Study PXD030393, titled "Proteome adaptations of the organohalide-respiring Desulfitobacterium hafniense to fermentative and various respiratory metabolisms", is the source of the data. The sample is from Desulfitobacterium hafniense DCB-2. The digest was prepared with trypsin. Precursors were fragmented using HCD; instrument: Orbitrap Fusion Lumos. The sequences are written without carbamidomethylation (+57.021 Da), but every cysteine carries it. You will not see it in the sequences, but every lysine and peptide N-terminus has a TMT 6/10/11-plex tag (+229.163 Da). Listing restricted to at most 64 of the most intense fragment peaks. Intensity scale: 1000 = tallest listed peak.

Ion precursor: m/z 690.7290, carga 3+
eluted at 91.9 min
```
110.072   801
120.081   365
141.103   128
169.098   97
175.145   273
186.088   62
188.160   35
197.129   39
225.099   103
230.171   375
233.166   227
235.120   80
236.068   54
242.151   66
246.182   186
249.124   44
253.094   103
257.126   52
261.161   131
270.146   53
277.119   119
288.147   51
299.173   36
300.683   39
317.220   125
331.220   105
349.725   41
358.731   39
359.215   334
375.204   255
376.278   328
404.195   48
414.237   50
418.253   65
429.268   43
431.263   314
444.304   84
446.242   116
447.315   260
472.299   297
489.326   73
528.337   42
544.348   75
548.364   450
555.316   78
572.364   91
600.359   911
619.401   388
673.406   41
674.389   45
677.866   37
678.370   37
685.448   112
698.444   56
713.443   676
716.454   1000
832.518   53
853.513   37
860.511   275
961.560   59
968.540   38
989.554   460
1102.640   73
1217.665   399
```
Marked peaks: [(110.072, "H immonium"), (120.081, "F immonium"), (141.103, "internal PA-CO"), (169.098, "internal PA"), (225.099, "internal DH-CO"), (230.171, "tag ion"), (233.166, "internal IF-CO"), (235.120, "internal HP"), (242.151, "internal IQ"), (249.124, "internal FE-CO"), (253.094, "internal DH"), (261.161, "internal IF"), (270.146, "internal PAT"), (277.119, "internal FE"), (331.220, "a1"), (349.725, "y5-H2O++"), (358.731, "y5++"), (359.215, "b1"), (376.278, "y1"), (418.253, "y6-H2O++"), (444.304, "a2"), (447.315, "y2"), (472.299, "b2"), (548.364, "y3"), (572.364, "a3"), (600.359, "b3"), (619.401, "y4"), (677.866, "b9++"), (678.370, "b9++ iso1"), (685.448, "a4"), (698.444, "y5-H2O"), (713.443, "b4"), (716.454, "y5"), (832.518, "a5"), (853.513, "y6"), (860.511, "b5"), (961.560, "a6"), (968.540, "y7"), (989.554, "b6"), (1102.640, "b7"), (1217.665, "b8")]
Best hit: EIQIFEIDHPATAK
Estimated probability: 0.99
Close rivals: none
Molecular formula: C89[13C]8H154N20[15N]2O27
Theoretical neutral mass: 2069.1563 Da
Error: +4.3 ppm
Share of listed intensity explained: 82%
Cleavages seen: 13 of 13
Measured neutral mass: 2069.165 Da
Residues whose order the peaks leave open: none